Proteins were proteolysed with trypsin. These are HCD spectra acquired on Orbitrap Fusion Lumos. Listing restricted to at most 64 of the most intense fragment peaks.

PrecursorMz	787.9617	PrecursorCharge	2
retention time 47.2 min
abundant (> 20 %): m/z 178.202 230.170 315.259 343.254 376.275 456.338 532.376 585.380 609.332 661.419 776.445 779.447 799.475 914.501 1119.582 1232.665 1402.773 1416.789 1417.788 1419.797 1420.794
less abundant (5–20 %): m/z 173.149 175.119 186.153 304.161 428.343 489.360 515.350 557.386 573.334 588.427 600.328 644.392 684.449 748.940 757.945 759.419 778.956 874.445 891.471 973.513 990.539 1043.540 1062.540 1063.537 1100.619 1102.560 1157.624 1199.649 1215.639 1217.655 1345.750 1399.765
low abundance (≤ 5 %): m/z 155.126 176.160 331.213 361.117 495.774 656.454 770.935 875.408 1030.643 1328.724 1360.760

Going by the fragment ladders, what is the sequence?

The precursor is at m/z 787.9617, its charge is 2+, and its neutral mass is 1573.909 Da.

y ladder from the C-terminus, baseline water + proton = 19.018:
y1 376.275: +357.257 = K(+229.16)
y2 532.376: +156.101 = R
y3 661.419: +129.043 = E
y4 776.445: +115.026 = D
y5 891.471: +115.026 = D
y6 990.539: +99.068 = V
y7 1119.582: +129.043 = E
y8 1232.665: +113.083 = L/I
Delta mass, final y ion to intact peptide (MH+): 342.25 = L/I with the terminal +229.16

Series: b; read from: N-terminus; start: a proton (1.007):
b1 343.254: +342.247 = L/I with the terminal +229.16
b2 456.338: +113.084 = L/I
b3 585.380: +129.042 = E
b4 684.449: +99.069 = V
b5 799.475: +115.026 = D
b6 914.501: +115.026 = D
b7 1043.540: +129.039 = E
b8 1199.649: +156.109 = R
Beyond the last b ion, up to the whole peptide (MH+, less water): 357.26 = K(+229.16)

The matched sequence, [TMT6plex]-LIEVDDERK[TMT6plex], has a theoretical mass of 1573.908 Da. The masses do not tell L from I, so that choice is not read from the ladders.

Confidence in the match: 0.99
Assignments:
230.170,cleaved tag
315.259,a1
343.254,b1
376.275,y1
428.343,a2
456.338,b2
495.774,y6²⁺
515.350,y2-NH3
532.376,y2
557.386,a3
585.380,b3
600.328,b8²⁺
644.392,y3-NH3
656.454,a4
661.419,y3
684.449,b4
759.419,y4-NH3
776.445,y4
778.956,precursor-H2O²⁺
779.447,precursor-NH3²⁺
799.475,b5
874.445,y5-NH3
891.471,y5
914.501,b6
973.513,y6-NH3
990.539,y6
1043.540,b7
1102.560,y7-NH3
1119.582,y7
1199.649,b8
1215.639,y8-NH3
1232.665,y8